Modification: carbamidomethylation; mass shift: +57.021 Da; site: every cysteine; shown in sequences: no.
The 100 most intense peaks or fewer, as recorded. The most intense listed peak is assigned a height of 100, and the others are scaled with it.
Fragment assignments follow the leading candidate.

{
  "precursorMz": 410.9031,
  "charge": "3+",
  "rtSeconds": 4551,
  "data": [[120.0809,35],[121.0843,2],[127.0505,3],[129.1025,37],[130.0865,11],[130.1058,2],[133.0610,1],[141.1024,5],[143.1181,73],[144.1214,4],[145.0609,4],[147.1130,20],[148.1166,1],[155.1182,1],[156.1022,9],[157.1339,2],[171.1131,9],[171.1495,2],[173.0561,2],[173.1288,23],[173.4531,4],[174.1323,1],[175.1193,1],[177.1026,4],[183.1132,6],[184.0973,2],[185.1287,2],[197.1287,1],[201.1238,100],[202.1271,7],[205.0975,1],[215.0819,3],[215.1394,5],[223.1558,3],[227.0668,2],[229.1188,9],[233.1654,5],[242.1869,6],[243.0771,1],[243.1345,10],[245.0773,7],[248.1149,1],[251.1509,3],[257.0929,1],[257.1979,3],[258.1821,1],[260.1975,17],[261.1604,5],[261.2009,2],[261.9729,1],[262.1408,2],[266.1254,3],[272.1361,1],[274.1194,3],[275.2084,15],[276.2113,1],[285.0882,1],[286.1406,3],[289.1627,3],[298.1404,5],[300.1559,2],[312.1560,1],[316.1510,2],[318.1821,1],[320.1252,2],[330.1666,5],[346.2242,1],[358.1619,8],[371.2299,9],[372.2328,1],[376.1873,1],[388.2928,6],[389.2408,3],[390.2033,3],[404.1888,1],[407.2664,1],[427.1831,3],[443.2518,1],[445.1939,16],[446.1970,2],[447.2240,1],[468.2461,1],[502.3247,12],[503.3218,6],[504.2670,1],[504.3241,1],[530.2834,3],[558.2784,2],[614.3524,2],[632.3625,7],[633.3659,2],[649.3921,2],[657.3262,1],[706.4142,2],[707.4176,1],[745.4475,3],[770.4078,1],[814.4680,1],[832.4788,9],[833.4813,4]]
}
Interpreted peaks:
  147.1130 y1 +K
  275.2084 y2 +K
  388.2928 y3 +I
  503.3218 y4 +D
  632.3625 y5 +E
  745.4475 y6 +L
  832.4788 y7 +S
  171.1131 b2 +GI
  286.1406 b3 +D
  129.1025 y1-H2O
  130.0865 y1-NH3
  257.1979 y2-H2O
  258.1821 y2-NH3
  614.3524 y5-H2O
  814.4680 y7-H2O
  468.2461 b5-H2O
  143.1181 a2
  298.1404 int(DIS-H2O)
  312.1560 int(SLE-H2O)
  316.1510 int(DIS)
  330.1666 int(SLE)
  358.1619 int(LED)
  443.2518 int(ISLE)
  445.1939 int(SLED)
  130.1058 y1-H2O isotope
  144.1214 a2 isotope
  148.1166 y1 isotope
  276.2113 y2 isotope
  446.1970 int(SLED) isotope
  504.3241 y4 isotope
  633.3659 y5 isotope
  833.4813 y7 isotope
Possible identities: {"GIDISLEDIKK": "99%"}
Modified residues: none; Monoisotopic mass: 1229.6867 Da; Cleavages seen: 9 of 10; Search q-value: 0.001; Taxon: Fusobacterium nucleatum; Neutral mass: 1229.687 Da; Order not shown by the fragments: G1-I2

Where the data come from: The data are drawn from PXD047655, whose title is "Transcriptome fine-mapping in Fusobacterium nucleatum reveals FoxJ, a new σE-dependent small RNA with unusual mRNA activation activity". The sample was prepared from Fusobacterium nucleatum subsp. nucleatum ATCC 23726. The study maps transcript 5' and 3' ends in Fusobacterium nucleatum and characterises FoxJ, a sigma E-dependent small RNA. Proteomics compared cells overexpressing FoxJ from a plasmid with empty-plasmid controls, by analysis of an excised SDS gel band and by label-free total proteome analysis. Sample conditions: strain: ATCC 23726; material: cells; genome: NZ_CP028109.1. Enzyme used for proteolysis: trypsin. MS instrument: Orbitrap Fusion | fragmentation: HCD.